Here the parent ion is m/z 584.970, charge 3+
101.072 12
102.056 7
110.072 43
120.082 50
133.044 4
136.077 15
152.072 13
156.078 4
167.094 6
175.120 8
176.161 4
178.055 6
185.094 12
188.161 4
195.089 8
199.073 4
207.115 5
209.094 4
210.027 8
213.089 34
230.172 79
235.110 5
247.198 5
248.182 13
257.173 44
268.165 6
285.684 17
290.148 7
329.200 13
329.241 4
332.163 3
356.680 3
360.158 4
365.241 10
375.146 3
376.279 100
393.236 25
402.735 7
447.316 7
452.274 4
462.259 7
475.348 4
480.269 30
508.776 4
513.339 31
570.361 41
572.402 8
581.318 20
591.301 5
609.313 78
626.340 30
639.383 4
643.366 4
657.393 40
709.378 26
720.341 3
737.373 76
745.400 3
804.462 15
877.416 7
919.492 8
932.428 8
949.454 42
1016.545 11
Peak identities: 376.279 y1 +K[TMT6plex], 513.339 y2 +H, 257.173 y2^2, 570.361 y3 +G, 285.684 y3^2, 657.393 y4 +S, 329.200 y4^2, 804.462 y5 +F, 402.735 y5^2, 919.492 y6 +D, 1016.545 y7 +P, 508.776 y7^2, 393.236 b1 +[TMT6plex]-Y, 480.269 b2 +S, 609.313 b3 +E, 737.373 b4 +Q, 949.454 b6 +PD, 639.383 y4-H2O, 462.259 b2-H2O, 591.301 b3-H2O, 720.341 b4-NH3, 932.428 b6-NH3, 365.241 a1, 452.274 a2, 581.318 a3, 709.378 a4, 167.094 internal GH-CO, 185.094 internal PD-CO, 195.089 internal GH, 207.115 internal FS-CO, 213.089 internal PD, 235.110 internal FS, 360.158 internal PDF, 101.072 immonium Q, 102.056 immonium E, 110.072 immonium H, 120.082 immonium F, 136.077 immonium Y, 230.172 cleaved tag
Best hit: [TMT6plex]-YSEQPDFSGHK[TMT6plex]
Est. probability: 0.99
Next best: none
Mods: a TMT 6/10/11-plex tag on the N-terminus and a TMT 6/10/11-plex tag on K11; Elemental formula: C73[13C]8H119N17[15N]2O24; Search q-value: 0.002; Measured neutral mass: 1751.888 Da; Stretches of unproven order: none

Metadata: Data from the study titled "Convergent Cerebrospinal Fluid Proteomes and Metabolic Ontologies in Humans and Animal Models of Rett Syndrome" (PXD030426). Organisms in this study: Homo sapiens and Rattus norvegicus. Proteolysis: trypsin. The fragmentation method was HCD, and the measurements were made on Orbitrap Fusion Lumos.